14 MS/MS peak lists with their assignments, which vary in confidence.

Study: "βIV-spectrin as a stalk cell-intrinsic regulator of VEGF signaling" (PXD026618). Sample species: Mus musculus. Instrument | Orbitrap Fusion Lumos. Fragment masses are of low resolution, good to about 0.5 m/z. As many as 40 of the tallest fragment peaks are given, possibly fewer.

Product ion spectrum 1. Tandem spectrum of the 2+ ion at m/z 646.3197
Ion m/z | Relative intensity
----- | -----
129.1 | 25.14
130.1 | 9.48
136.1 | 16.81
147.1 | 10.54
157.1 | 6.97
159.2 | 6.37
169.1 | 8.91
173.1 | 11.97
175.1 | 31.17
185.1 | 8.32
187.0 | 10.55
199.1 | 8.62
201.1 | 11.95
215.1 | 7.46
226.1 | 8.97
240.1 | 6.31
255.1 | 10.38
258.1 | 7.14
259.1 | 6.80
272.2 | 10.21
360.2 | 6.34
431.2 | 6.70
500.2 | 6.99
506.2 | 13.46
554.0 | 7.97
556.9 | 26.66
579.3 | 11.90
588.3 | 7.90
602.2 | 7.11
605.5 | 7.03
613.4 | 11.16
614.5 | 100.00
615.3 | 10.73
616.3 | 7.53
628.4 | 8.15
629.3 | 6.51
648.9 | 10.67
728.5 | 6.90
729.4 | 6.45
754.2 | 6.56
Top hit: none found

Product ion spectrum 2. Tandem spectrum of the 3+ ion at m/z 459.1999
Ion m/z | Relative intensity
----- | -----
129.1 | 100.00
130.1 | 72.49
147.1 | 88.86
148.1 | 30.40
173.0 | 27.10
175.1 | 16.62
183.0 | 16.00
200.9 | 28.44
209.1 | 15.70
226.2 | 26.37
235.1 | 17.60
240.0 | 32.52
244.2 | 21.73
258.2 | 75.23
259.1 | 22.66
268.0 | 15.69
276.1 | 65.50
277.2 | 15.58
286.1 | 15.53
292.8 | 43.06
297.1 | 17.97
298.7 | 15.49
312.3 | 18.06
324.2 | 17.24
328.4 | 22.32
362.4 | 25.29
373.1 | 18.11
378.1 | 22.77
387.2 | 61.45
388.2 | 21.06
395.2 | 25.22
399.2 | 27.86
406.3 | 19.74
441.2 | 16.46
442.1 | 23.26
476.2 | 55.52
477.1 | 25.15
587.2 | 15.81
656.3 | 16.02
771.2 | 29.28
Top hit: TFKSC[Carbamidomethyl]M[Oxidation]EEAEK
Confidence in the match: 0.99
Error: -1.2 ppm
Order not fixed by the main ion series: T1-M6, E8-A9
Annotation: 147.1 -> y1, 276.1 -> y2, 476.2 -> y4, 771.2 -> b6, 129.1 -> y1-H2O

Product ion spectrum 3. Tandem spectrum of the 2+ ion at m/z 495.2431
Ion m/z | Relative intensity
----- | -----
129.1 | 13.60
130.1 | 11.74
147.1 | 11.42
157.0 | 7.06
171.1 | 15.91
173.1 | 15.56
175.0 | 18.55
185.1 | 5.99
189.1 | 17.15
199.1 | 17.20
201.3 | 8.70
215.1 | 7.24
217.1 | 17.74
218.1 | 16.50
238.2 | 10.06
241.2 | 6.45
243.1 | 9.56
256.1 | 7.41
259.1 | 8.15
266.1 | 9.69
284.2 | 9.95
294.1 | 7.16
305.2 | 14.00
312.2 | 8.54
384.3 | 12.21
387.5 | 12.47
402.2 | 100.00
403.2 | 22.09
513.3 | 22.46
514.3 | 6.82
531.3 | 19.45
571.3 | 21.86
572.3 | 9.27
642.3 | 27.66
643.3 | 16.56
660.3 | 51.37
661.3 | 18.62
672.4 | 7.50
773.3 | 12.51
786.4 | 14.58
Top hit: no reliable match

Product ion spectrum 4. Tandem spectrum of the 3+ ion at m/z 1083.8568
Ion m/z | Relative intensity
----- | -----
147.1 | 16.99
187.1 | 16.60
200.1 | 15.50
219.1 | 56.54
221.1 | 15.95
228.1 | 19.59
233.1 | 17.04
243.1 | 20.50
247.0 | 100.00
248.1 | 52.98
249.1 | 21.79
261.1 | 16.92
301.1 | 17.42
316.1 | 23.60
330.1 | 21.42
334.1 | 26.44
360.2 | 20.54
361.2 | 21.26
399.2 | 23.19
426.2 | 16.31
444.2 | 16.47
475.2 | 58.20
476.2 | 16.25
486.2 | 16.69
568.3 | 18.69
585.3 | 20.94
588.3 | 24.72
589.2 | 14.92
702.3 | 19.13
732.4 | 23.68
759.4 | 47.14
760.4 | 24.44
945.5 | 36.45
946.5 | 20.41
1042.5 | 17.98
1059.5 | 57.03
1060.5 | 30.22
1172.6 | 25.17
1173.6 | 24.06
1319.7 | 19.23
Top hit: VFIEGADAETFSEGEM[Oxidation]VTFINWGNINITK at M+1
Confidence in the match: 0.99
Organism: Mus musculus
Order not fixed by the main ion series: V1-F2, E4-D7, A8-T18
Annotation: 147.1 -> y1, 248.1 -> y2, 361.2 -> y3, 475.2 -> y4, 588.3 -> y5, 702.3 -> y6, 759.4 -> y7, 945.5 -> y8, 1059.5 -> y9, 1172.6 -> y10, 1319.7 -> y11, 247.0 -> b2, 360.2 -> b3, 732.4 -> b7, 1042.5 -> y9-NH3, 219.1 -> a2, 476.2 -> y4 iso1, 760.4 -> y7 iso1, 946.5 -> y8 iso1, 1060.5 -> y9 iso1

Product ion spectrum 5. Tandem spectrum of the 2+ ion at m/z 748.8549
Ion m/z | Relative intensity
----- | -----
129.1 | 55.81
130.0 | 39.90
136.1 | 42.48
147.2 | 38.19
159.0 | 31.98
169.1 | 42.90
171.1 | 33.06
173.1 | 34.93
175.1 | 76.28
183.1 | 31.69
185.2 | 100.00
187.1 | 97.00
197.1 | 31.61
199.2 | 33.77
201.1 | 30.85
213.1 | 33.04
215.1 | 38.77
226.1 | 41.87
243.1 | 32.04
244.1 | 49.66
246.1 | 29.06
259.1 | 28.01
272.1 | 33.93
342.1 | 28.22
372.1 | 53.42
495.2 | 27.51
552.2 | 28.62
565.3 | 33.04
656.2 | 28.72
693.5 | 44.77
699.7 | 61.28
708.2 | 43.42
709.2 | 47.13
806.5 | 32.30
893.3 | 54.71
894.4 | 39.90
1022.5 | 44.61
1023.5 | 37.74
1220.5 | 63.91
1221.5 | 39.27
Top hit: VIDM[Oxidation]ESLQNEFR
Confidence in the match: 0.99
Error: -1.6 ppm
Organism: Mus musculus
Order not fixed by the main ion series: D3-M4, N9-F11
Annotation: 175.1 -> y1, 565.3 -> y4, 693.5 -> y5, 806.5 -> y6, 893.3 -> y7, 1022.5 -> y8, 699.7 -> y11++, 213.1 -> b2, 185.2 -> a2, 894.4 -> y7 iso1

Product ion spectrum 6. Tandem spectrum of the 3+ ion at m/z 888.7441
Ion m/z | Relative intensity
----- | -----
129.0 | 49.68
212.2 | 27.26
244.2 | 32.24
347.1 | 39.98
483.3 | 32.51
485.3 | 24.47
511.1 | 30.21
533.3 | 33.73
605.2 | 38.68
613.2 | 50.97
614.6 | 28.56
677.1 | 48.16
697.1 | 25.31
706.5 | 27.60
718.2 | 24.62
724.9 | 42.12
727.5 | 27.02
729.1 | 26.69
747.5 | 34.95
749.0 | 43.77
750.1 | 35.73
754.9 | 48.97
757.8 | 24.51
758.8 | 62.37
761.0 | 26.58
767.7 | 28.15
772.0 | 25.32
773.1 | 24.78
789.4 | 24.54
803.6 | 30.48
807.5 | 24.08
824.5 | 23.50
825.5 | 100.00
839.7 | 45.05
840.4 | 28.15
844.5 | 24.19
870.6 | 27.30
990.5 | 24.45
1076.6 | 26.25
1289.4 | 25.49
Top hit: no peptide assigned

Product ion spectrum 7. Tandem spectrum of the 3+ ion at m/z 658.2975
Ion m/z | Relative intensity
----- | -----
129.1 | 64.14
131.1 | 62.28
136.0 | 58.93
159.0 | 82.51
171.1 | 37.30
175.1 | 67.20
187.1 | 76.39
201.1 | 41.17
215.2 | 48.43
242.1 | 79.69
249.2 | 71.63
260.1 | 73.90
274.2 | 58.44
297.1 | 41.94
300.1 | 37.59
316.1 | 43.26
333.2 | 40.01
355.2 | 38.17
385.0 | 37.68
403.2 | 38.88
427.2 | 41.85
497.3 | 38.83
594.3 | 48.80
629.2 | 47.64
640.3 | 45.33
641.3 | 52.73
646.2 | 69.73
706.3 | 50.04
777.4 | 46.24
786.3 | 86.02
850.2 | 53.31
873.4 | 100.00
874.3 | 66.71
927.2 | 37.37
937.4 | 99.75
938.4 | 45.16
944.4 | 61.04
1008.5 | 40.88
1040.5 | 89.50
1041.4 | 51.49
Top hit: SATLSSTESTASGM[Oxidation]QDEVR
Confidence in the match: 0.99
Error: +0.8 ppm
Organism: Mus musculus
Order not fixed by the main ion series: S1-A2, L4-E8, S9-T10, S12-M14, Q15-D16
Annotation: 175.1 -> y1, 274.2 -> y2, 403.2 -> y3, 646.2 -> y5, 937.4 -> y8, 1008.5 -> y9, 159.0 -> b2, 260.1 -> b3, 777.4 -> b8, 786.3 -> b16++, 242.1 -> b3-H2O, 355.2 -> b4-H2O, 131.1 -> a2, 850.2 -> y7 or b17++, 938.4 -> y8 iso1

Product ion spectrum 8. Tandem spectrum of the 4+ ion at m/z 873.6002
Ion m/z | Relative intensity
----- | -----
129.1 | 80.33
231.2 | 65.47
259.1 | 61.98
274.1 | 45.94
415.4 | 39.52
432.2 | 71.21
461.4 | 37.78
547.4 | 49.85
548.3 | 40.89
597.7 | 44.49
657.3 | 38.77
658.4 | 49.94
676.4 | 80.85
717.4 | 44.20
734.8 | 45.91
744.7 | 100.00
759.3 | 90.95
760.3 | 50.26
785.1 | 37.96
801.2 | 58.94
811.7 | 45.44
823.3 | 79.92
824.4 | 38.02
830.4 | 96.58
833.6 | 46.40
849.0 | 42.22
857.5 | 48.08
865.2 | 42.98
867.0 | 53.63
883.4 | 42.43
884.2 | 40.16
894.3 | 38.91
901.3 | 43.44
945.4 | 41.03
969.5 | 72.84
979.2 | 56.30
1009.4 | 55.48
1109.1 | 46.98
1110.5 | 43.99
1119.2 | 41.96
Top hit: unidentified

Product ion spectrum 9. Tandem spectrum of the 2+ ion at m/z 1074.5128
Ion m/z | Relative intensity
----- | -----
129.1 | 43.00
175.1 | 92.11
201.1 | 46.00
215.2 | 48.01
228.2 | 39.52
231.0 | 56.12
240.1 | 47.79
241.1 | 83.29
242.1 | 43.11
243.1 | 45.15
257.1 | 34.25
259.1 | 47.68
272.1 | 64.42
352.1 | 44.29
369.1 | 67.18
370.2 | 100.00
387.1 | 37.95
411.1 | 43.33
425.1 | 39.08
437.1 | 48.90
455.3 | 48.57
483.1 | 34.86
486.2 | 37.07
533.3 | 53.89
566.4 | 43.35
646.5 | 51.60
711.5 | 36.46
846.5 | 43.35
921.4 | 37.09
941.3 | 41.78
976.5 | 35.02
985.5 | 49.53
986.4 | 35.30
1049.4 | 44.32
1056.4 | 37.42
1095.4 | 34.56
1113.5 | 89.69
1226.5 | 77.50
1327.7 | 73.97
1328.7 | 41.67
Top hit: no confident match

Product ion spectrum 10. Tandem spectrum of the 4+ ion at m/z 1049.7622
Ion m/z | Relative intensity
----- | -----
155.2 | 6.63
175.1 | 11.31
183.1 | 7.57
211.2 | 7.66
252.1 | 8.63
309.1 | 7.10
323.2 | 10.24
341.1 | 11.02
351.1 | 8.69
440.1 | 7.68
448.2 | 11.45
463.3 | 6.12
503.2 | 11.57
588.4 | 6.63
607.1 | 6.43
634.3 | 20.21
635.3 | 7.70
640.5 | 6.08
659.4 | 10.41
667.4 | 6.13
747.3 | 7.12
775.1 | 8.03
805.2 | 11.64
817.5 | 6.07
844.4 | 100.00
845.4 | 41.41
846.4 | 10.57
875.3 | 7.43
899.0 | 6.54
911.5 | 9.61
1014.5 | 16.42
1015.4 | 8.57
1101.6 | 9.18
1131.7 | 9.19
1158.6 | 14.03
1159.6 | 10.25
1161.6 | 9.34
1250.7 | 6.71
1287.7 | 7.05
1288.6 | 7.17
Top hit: unidentified

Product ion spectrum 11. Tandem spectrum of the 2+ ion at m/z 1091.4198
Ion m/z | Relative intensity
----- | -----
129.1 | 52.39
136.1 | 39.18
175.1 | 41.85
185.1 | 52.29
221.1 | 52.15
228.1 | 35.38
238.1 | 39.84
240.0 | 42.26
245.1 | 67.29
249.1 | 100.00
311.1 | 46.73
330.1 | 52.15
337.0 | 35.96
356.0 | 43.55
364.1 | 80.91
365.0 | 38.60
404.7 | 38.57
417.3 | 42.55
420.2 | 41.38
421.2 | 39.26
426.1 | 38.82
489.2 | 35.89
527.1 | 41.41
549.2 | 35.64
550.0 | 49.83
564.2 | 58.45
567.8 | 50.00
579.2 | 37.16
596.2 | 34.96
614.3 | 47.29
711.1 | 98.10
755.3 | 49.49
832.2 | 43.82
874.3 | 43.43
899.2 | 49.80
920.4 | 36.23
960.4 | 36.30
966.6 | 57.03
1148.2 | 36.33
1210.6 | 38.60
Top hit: [Ammonia-loss]-QHDYS[Phospho]DYEDSSLDFLER
Confidence in the match: 0.95
Error: +1.8 ppm
Organism: Mus musculus
Order not fixed by the main ion series: Q1-H2, S5-Y7, E8-D9, S10-D13, L15-E16
Annotation: 175.1 -> y1, 417.3 -> y3, 564.2 -> y4, 966.6 -> y8, 1210.6 -> y10, 249.1 -> b2, 364.1 -> b3, 527.1 -> b4, 596.2 -> b5-H3PO4, 711.1 -> b6-H3PO4, 874.3 -> b7-H3PO4, 221.1 -> a2, 136.1 -> immonium Y

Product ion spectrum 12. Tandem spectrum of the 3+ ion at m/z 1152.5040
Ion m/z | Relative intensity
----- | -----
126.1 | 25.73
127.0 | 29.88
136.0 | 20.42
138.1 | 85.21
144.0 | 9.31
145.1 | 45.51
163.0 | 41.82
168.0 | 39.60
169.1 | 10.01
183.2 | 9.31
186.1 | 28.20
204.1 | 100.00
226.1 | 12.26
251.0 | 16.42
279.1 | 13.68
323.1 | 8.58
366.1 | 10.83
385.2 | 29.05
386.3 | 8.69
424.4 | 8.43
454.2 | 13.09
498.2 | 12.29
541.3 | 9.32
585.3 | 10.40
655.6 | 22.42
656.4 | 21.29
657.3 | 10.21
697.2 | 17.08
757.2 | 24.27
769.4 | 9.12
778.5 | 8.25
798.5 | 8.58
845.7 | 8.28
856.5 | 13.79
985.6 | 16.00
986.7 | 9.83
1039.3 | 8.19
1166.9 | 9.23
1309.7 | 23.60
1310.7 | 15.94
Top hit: not identified

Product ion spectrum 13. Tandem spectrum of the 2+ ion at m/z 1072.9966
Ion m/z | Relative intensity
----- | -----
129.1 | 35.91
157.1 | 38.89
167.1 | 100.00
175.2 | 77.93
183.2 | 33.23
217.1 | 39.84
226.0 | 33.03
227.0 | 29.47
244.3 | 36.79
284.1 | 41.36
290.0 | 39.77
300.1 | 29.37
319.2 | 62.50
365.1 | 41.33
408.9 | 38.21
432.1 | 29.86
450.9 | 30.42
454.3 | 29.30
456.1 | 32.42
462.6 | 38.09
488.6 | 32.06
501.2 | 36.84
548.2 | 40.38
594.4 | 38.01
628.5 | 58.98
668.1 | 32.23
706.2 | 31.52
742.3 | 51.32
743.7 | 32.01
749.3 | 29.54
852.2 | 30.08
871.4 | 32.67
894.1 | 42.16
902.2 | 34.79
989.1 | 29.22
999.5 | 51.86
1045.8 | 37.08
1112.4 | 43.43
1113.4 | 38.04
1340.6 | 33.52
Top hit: [Gln->pyro-Glu]-QSS[Phospho]PLTQDIIQENPLQDR
Confidence in the match: 0.70
Could also be: [Gln->pyro-Glu]-QS[Phospho]SPLTQDIIQENPLQDR 0.25; [Gln->pyro-Glu]-QSSPLT[Phospho]QDIIQENPLQDR 0.05
The site of the modification is ambiguous.
Organism: Mus musculus
Annotation under the best match: 175.2 -> y1, 290.0 -> y2, 628.5 -> y5, 742.3 -> y6, 871.4 -> y7, 999.5 -> y8, 1112.4 -> y9, 1340.6 -> y11, 157.1 -> y1-H2O, 365.1 -> b4-H3PO4, 1113.4 -> y9 iso1

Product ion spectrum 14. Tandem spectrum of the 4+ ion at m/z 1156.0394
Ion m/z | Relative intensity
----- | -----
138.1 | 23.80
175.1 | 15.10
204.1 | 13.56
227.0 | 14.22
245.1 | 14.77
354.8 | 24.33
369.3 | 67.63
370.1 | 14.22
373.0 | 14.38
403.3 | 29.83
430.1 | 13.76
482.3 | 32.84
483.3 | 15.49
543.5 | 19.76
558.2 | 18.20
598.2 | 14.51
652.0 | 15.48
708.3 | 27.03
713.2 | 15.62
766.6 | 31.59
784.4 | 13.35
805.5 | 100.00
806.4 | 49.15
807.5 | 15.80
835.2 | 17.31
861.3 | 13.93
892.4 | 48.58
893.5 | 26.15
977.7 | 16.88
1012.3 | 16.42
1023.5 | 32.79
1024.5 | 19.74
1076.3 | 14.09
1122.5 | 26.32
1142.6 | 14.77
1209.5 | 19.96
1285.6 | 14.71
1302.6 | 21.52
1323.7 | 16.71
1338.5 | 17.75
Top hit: no reliable match